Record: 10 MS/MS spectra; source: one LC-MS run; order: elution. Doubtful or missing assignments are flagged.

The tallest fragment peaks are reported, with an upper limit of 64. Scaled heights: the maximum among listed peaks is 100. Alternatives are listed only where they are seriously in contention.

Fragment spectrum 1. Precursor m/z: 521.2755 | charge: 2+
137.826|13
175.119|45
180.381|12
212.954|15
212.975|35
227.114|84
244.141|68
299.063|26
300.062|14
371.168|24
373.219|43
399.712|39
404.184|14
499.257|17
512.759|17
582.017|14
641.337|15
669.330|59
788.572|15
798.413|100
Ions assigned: 175.12 (y1) | 227.11 (b2-NH3) | 244.14 (b2) | 373.22 (y3) | 399.71 (y7 2+) | 512.76 (prec-NH3 2+) | 641.34 (a6) | 669.33 (b6) | 798.41 (y7)
Best hit: SRPAQEPTR
Assignment confidence: 90%

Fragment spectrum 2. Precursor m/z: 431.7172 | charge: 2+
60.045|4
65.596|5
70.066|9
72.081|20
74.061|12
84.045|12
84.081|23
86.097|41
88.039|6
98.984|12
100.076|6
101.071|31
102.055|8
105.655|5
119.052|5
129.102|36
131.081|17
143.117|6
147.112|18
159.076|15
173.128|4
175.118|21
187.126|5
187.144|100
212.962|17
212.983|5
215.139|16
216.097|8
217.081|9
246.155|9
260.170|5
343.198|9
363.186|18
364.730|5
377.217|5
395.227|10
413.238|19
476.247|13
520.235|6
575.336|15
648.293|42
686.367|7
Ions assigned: 74.06 (a1) | 84.05 (E-H2O immonium) | 86.10 (L/I immonium) | 88.04 (D immonium) | 102.06 (E immonium) | 175.12 (y1) | 187.14 (a2) | 215.14 (b2) | 246.16 (y2) | 476.25 (y4) | 648.29 (y6)
Best hit: TLGDTEAR
Assignment confidence: 95%

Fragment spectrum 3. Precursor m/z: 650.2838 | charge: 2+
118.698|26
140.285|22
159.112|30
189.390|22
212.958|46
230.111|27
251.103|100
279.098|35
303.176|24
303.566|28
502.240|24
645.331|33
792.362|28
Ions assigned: 251.10 (a2) | 279.10 (b2) | 303.18 (y2) | 502.24 (y8-H2O 2+) | 645.33 (y5) | 792.36 (y6)
Best hit: DYTQM[+15.9949]NDLQR
Assignment confidence: 90%

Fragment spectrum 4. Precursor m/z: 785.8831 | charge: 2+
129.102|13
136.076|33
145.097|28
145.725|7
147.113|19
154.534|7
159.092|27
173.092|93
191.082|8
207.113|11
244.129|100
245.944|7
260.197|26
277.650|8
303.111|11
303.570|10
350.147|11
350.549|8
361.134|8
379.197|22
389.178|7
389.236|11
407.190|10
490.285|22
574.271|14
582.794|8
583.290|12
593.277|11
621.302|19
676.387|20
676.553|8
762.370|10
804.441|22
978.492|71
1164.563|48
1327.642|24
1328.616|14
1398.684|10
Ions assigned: 129.10 (y1-H2O) | 136.08 (Y immonium) | 145.10 (a2) | 147.11 (y1) | 159.09 (W immonium) | 173.09 (b2) | 244.13 (b3) | 260.20 (y2) | 303.11 (internal C[+71.0371]Q) | 350.15 (internal YW) | 361.13 (internal WC[+71.0371]) | 379.20 (a4) | 389.18 (b4-H2O) | 389.24 (y3) | 407.19 (b4) | 490.29 (y4) | 574.27 (y9-NH3 2+) | 582.79 (y9 2+) | 593.28 (b5) | 676.39 (y6) | 804.44 (y7) | 978.49 (y8) | 1164.56 (y9) | 1327.64 (y10) | 1398.68 (y11)
Best hit: TAAYWC[+71.0371]QSVTELK
Assignment confidence: 99%

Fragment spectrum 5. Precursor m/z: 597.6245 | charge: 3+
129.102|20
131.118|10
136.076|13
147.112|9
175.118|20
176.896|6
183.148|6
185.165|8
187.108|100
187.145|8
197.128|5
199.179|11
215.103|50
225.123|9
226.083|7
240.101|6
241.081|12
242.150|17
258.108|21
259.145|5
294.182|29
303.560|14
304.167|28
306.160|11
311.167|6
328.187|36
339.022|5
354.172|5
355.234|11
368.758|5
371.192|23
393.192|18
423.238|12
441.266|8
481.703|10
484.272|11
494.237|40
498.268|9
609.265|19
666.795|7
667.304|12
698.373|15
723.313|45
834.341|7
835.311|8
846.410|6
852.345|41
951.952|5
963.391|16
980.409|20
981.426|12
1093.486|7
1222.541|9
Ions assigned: 175.12 (y1) | 187.11 (a2) | 215.10 (b2) | 242.15 (internal LQ) | 258.11 (internal QE) | 306.16 (y2) | 328.19 (b3) | 355.23 (internal ILQ) | 371.19 (internal LQE) | 393.19 (y3) | 441.27 (b4) | 481.70 (y8-H2O 2+) | 494.24 (y4) | 609.27 (y5) | 666.80 (y11-H2O 2+) | 698.37 (b6) | 723.31 (y6) | 834.34 (y7-H2O) | 835.31 (y7-NH3) | 852.35 (y7) | 963.39 (y8-NH3) | 980.41 (y8) | 1093.49 (y9) | 1222.54 (y10)
Best hit: DVILQELQENDTSMR
Assignment confidence: 99%

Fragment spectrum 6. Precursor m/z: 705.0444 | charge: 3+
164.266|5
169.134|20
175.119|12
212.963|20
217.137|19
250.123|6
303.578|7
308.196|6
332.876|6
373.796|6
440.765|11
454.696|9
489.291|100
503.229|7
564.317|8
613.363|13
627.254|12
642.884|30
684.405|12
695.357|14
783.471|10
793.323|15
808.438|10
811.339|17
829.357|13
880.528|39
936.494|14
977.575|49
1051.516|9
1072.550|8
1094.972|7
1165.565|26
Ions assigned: 175.12 (y1) | 308.20 (internal PPL) | 440.77 (y8 2+) | 454.70 (b8-H2O 2+) | 489.29 (y9 2+) | 503.23 (b9-H2O 2+) | 613.36 (y5) | 627.25 (b5) | 642.88 (y12 2+) | 684.41 (y6) | 783.47 (y7) | 811.34 (b7-H2O) | 829.36 (b7) | 880.53 (y8) | 977.58 (y9)
Best hit: NHM[+15.9949]DITTPPLPPVAPEVLR
Assignment confidence: 90%

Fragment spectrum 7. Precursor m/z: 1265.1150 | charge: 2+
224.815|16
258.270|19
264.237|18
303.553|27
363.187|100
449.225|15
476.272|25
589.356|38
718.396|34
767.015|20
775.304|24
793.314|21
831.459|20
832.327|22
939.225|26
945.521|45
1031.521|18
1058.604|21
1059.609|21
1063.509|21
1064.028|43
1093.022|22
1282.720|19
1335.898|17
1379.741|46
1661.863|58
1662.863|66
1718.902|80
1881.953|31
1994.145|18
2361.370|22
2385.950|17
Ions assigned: 363.19 (y3) | 476.27 (y4) | 589.36 (y5) | 718.40 (y6) | 793.31 (b8-H2O) | 945.52 (y8) | 1031.52 (y19-CH4SO 2+) | 1058.60 (y9) | 1059.61 (y9 isotope) | 1063.51 (y19 2+) | 1379.74 (y12) | 1661.86 (y15) | 1662.86 (y15 isotope) | 1718.90 (y16) | 1881.95 (y17)
Best hit: GTTSGPM[+15.9949]YGPGQSSFLNIELISEK
Assignment confidence: 90%

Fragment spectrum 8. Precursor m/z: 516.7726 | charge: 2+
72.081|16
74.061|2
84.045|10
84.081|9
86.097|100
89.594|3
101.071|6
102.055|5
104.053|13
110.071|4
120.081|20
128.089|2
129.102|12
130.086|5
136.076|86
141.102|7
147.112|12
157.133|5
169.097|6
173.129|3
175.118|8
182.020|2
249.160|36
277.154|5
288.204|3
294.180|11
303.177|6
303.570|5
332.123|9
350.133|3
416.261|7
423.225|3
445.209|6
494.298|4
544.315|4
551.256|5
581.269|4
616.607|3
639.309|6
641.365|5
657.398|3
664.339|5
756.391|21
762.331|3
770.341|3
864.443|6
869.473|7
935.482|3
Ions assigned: 84.08 (K-NH3 immonium) | 86.10 (L/I immonium) | 120.08 (F immonium) | 129.10 (y1-H2O) | 130.09 (y1-NH3) | 136.08 (Y immonium) | 147.11 (y1) | 249.16 (a2) | 277.15 (b2) | 294.18 (y2) | 332.12 (internal DFS-H2O) | 350.13 (internal DFS) | 494.30 (y4) | 641.37 (y5) | 756.39 (y6) | 869.47 (y7)
Best hit: YLDFSLFK
Assignment confidence: 99%
Apparently also in the isolation window: DPDTGLYMLQLAGR (3+, m/z 517.26): 175.12 (y1) | 303.18 (y3) | 416.26 (y4) | 544.32 (y5) | 657.40 (y6) | 762.33 (b7)

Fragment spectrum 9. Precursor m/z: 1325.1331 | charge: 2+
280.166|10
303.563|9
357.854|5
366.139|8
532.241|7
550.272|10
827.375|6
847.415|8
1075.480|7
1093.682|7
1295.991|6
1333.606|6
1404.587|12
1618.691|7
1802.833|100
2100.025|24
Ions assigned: 532.24 (b5-H2O) | 550.27 (y4) | 827.38 (y6) | 847.42 (b8) | 1333.61 (y10) | 1802.83 (y15) | 2100.03 (y18)
Best hit: YSIGEPTVPSTIAEEFTYNPFMR
Assignment confidence: 60%

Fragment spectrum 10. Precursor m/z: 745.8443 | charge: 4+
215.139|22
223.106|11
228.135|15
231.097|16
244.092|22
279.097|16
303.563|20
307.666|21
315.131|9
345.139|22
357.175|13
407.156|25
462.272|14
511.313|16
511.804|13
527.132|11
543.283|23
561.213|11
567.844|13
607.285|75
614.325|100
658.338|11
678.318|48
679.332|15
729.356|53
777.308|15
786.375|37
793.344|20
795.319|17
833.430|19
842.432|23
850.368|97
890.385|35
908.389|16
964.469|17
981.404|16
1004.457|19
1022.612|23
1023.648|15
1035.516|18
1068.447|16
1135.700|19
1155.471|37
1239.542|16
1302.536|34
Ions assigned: 215.14 (internal TI) | 228.14 (internal NI) | 231.10 (internal TE) | 244.09 (internal DQ) | 279.10 (b2) | 315.13 (internal DQA) | 345.14 (internal TEN) | 357.18 (internal ENI) | 407.16 (b3) | 543.28 (y5-CH4SO) | 607.29 (y5) | 614.33 (y6-CH4SO) | 678.32 (y6) | 777.31 (b7-H2O) | 786.38 (y8-CH4SO) | 793.34 (y7) | 795.32 (b7) | 850.37 (y8) | 890.39 (b8-H2O) | 908.39 (b8) | 981.40 (y9) | 1004.46 (b9-NH3) | 1068.45 (y10) | 1155.47 (y11) | 1302.54 (y12)
Best hit: YDQATDTILTVTENIFSSMGDAGEM[+15.9949]VR
Assignment confidence: 90%

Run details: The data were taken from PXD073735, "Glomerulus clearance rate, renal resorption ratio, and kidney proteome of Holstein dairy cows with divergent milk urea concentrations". The specimen is from Bos taurus. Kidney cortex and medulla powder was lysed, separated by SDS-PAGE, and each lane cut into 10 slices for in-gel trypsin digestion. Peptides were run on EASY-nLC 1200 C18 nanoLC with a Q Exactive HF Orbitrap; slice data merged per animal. The sample: strain: German Holstein; material: kidney cortex and medulla; medium: total mixed ration, 15% crude protein. The digesting enzyme was trypsin. Acquisition was done on Q Exactive HF.